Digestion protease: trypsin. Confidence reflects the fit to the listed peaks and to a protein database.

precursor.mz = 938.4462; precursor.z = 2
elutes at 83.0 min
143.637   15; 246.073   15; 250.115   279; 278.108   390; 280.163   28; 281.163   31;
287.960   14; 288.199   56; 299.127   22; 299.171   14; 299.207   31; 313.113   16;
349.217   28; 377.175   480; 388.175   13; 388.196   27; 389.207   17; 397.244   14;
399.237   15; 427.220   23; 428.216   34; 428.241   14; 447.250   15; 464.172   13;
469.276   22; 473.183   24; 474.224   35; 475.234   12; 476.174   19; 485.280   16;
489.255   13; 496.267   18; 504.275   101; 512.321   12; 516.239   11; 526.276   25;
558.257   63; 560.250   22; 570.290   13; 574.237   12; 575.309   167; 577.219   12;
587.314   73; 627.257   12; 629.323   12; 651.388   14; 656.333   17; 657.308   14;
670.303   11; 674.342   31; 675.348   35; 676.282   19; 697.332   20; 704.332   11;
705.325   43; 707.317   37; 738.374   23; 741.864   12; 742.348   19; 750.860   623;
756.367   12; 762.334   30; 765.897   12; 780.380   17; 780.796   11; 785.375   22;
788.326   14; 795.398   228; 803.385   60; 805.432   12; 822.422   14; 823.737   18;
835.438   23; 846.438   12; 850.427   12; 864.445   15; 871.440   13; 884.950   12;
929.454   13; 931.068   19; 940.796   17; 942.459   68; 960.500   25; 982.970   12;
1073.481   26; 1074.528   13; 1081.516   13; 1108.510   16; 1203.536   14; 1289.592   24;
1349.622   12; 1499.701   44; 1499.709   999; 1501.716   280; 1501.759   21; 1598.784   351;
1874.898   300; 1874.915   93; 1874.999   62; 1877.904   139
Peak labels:
250.115 a2
278.108 b2
288.199 y2
377.175 b3
397.244 internal VPLS
474.224 b4
504.275 y4
558.257 internal PLSEM
575.309 y5
587.314 b5
656.333 b6-H2O
674.342 b6
705.325 internal PLSEMF
738.374 y6
741.864 y13-NH3(2+)
785.375 b7-H2O
795.398 y7
803.385 b7
929.454 p-H2O(2+)
942.459 y8
1073.481 y9
1081.516 b9
1289.592 y11
1499.709 y13
1598.784 y14
Potential peptides:
* (+57.02)-GYVPLSEMFGYATDLR (prob. 75%)
Measured neutral mass: 1874.878 Da